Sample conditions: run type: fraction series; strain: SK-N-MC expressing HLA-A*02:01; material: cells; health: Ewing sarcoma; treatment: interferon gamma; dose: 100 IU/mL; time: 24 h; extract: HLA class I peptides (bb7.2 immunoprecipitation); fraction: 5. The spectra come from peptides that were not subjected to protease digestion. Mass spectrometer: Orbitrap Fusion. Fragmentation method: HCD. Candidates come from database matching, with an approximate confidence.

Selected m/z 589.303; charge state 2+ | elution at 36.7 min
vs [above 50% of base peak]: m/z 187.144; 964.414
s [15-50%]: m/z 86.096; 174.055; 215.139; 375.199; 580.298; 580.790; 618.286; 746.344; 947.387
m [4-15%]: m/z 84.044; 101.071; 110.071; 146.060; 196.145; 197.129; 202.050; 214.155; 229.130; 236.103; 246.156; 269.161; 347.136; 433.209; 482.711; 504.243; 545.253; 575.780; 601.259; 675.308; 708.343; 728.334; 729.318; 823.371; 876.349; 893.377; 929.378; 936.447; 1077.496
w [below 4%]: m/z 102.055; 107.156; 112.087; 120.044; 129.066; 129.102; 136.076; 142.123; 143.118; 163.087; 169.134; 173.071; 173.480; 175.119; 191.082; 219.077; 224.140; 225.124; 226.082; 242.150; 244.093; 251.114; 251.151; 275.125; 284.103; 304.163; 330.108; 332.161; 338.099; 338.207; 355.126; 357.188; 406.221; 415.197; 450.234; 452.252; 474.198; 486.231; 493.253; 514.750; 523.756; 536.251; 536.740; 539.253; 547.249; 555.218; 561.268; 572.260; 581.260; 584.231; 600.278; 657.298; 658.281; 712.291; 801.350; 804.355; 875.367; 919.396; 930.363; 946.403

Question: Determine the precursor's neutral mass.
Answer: The neutral mass is 1176.591 Da, from (m/z − 1.00728) × 2.

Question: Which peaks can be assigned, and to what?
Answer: 269.161 is y2 +HL; 406.221 is y3 +H; 493.253 is y4 +S; 708.343 is y6 +SQ; 823.371 is y7 +D; 936.447 is y8 +L; 242.150 is b2 +QL; 523.756 is b9++; 251.151 is y2-H2O; 224.140 is b2-H2O; 225.124 is b2-NH3; 338.207 is b3-NH3; 452.252 is b4-H2O; 514.750 is b9-H2O++; 101.071 is a1; 214.155 is a2; 580.298 is prec-H2O++; 580.790 is prec-NH3++; 84.044 is immonium Q-NH3; 86.096 is immonium L/I; 110.071 is immonium H

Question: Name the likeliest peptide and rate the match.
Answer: QLLDSQSHHL
Est. probability: 99%

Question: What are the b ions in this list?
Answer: b2 and b9.

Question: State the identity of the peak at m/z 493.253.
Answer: m/z 493.253 represents y4, namely the last 4 residues (SHHL), charge 1+.